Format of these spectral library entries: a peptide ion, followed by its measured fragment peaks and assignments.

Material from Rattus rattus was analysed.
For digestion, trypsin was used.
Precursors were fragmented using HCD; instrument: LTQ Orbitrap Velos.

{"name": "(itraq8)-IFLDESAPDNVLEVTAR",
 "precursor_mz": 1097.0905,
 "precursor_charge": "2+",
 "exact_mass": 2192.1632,
 "ms2": [[418.294, 100, "b1"], [327.130, 41, "int(PDN)"], [175.119, 40, "y1"], [201.184, 34], [390.299, 28, "a1"], [901.510, 28, "y8"], [565.362, 28, "b2"], [305.209, 26, "whole tag"], [304.227, 26], [141.094, 24], [446.272, 24, "y4"], [147.108, 24], [143.101, 23], [145.102, 23], [426.198, 23, "int(PDNV)"], [398.202, 17], [213.087, 16, "int(PD)"], [203.184, 16], [445.120, 15], [537.367, 15, "a2"], [158.092, 13, "y1-NH3"], [793.473, 12, "b4"], [139.087, 10], [219.194, 10], [243.134, 9, "int(LE)"], [161.111, 9], [186.123, 9, "int(NV-CO)"], [159.104, 9], [347.204, 9, "y3"], [163.111, 8], [319.184, 8], [246.156, 8, "y2"], [678.447, 7, "b3"], [1113.591, 7, "y10"], [299.135, 7], [149.116, 7], [229.132, 7, "y2-NH3"], [330.178, 7, "y3-NH3"], [314.098, 6], [233.164, 6], [205.190, 6], [326.170, 6], [214.118, 6, "int(NV)"], [688.399, 6, "y6"], [644.363, 6], [165.117, 5], [456.245, 5, "int(NVLE)"], [328.138, 5, "int(PDN) isotope"], [201.124, 5, "int(VT)"], [884.484, 5, "y8-NH3"], [409.736, 5], [539.284, 5, "int(PDNVL)"], [668.326, 5, "int(PDNVLE)"], [511.287, 5], [575.316, 5, "y5"], [245.077, 5, "int(DE)"], [327.202, 5, "int(NVL)"], [376.186, 5, "int(FLD)"], [494.260, 5], [183.149, 5], [221.194, 4], [381.174, 4], [173.092, 4, "int(TA)"], [136.076, 4]]}
Est. probability: 0.99

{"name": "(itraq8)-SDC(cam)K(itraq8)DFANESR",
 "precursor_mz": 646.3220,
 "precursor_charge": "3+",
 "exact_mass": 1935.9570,
 "ms2": [[201.184, 100], [262.151, 73, "y2"], [723.343, 63, "y6"], [175.119, 57, "y1"], [203.184, 54], [507.270, 37, "b2"], [219.195, 32], [205.191, 24], [838.368, 23, "y7"], [158.093, 23, "y1-NH3"], [987.481, 20], [576.274, 18, "y5"], [145.102, 18], [141.094, 18], [392.243, 18, "b1"], [161.111, 17], [607.818, 17, "b5(2+)"], [221.195, 17], [159.104, 16], [374.232, 16], [147.109, 15], [143.101, 14], [163.111, 12], [988.472, 11], [505.238, 11, "y4"], [305.210, 10, "whole tag"], [112.087, 10, "immonium R-NH3"], [245.124, 10, "y2-NH3"], [139.087, 9], [158.118, 9], [188.111, 8], [445.121, 8], [157.098, 8], [165.118, 8], [488.212, 8, "y4-NH3"], [910.425, 8], [451.315, 8], [1126.488, 7], [244.093, 7], [391.196, 7, "y3"], [445.634, 7], [532.774, 7], [149.117, 7], [541.291, 7], [136.076, 7], [996.450, 7], [489.257, 6, "b2-H2O"], [223.202, 6], [133.043, 6, "immonium C(cam)"], [444.724, 6], [1328.545, 6], [376.250, 6], [235.108, 5], [362.235, 5], [684.327, 5], [130.062, 5], [816.885, 5], [187.127, 5], [153.109, 5], [801.424, 5], [188.153, 5], [263.103, 5], [706.317, 5, "y6-NH3"], [676.351, 4]]}
Est. probability: 0.99

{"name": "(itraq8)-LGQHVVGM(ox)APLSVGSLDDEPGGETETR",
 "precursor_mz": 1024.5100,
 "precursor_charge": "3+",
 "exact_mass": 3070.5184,
 "ms2": [[445.120, 100], [370.720, 50, "b4(2+)"], [603.373, 33, "b3"], [846.395, 25, "y8"], [110.071, 24, "immonium H"], [740.433, 24, "b4"], [420.255, 23, "b5(2+)"], [498.299, 21, "b7(2+)"], [429.088, 16], [571.816, 15, "b8(2+)"], [356.723, 14], [839.497, 12, "b5"], [280.166, 11, "int(PLS-H2O)"], [418.293, 11, "b1"], [183.149, 11, "int(PL-CO)"], [539.816, 10], [276.167, 10, "y2"], [469.786, 9, "b6(2+)"], [712.440, 8, "a4"], [607.335, 8, "b9(2+)"], [406.256, 8], [975.448, 7, "y9"], [175.119, 6, "y1"], [506.253, 6, "y4"], [475.315, 6, "b2"], [211.144, 6, "int(PL)"], [938.567, 5, "b6"], [298.176, 5, "int(PLS)"], [201.184, 5], [1090.467, 4, "y10"], [995.588, 4, "b7"], [141.101, 4, "int(AP-CO)"], [159.112, 4], [811.515, 3, "a5"], [492.343, 3], [341.147, 3, "int(EPGG)"], [593.332, 3], [169.097, 3, "int(AP)"], [313.150, 3], [143.102, 3], [305.210, 3, "whole tag"], [444.761, 3], [219.194, 3], [749.344, 3, "y7"], [1078.614, 3, "b8-CH4SO"], [203.184, 3], [145.106, 3], [201.125, 2, "int(LS)"], [235.107, 2], [173.129, 2, "int(LS-CO)"], [304.130, 2, "int(VGM(ox))"], [575.391, 2, "a3"], [259.141, 2, "y2-NH3"], [390.293, 2, "a1"], [1205.508, 2, "y11"], [957.417, 2, "y9-H2O"], [434.254, 2], [240.132, 2], [765.999, 2], [451.316, 2], [602.373, 2], [1142.650, 2, "b8"], [372.166, 2], [370.226, 2]]}
Est. probability: 0.99

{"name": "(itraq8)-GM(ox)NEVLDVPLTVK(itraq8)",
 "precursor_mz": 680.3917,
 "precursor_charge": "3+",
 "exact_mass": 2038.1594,
 "ms2": [[445.120, 100], [451.315, 63, "y1"], [752.352, 57, "b4"], [183.149, 50], [1015.533, 38, "b7-CH4SO"], [201.184, 37], [651.431, 35, "y3"], [688.354, 32, "b4-CH4SO"], [376.680, 28], [623.309, 28, "b3"], [211.144, 27], [362.232, 27, "b1"], [509.266, 26, "b2"], [851.420, 25, "b5"], [219.194, 24], [1079.530, 23, "b7"], [203.184, 23], [550.382, 22, "y2"], [861.568, 19, "y5"], [294.181, 18, "int(PLT-H2O)"], [787.422, 16, "b5-CH4SO"], [429.089, 14], [221.194, 14], [660.359, 13], [312.191, 13, "int(PLT)"], [305.210, 12, "whole tag"], [559.312, 11, "b3-CH4SO"], [102.055, 11, "immonium E"], [145.107, 11], [205.190, 11], [229.118, 10], [147.109, 10], [764.519, 10, "y4"], [141.094, 10], [110.071, 9], [143.101, 9], [244.093, 8], [445.269, 7, "b2-CH4SO"], [344.681, 7], [368.166, 7], [312.161, 7], [724.360, 6, "a4"], [187.108, 6], [175.119, 6], [759.427, 6], [233.131, 6], [226.082, 5], [823.423, 5, "a5"], [223.201, 5], [173.129, 5], [215.136, 5], [900.499, 5, "b6-CH4SO"], [964.499, 5, "b6"], [183.113, 5], [415.238, 5], [403.703, 5], [328.185, 4, "int(VLD)"], [201.124, 4], [161.111, 4], [298.160, 4], [136.076, 4], [139.087, 4], [149.117, 4], [159.105, 4]]}
Est. probability: 0.99